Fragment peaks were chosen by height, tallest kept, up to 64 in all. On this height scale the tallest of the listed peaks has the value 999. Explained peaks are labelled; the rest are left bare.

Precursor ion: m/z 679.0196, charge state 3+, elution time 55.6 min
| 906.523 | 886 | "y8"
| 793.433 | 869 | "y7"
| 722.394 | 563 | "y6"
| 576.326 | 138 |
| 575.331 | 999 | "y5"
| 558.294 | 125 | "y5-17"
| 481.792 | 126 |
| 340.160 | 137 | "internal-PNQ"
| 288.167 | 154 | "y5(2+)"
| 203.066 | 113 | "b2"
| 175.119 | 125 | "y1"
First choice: SDFPNQINNVLAFPGVFR - 90%
PTMs: none
Formula: C94H139N25O26
Precursor mass error: +2.3 ppm
Cleavages seen: 6 of 17
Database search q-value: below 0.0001
Measured neutral mass: 2034.037 Da

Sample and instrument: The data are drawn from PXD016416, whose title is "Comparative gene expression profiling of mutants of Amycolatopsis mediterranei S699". Taxon: Amycolatopsis mediterranei S699. The sample: material: cells. Digestion: trypsin. Acquired on Q Exactive.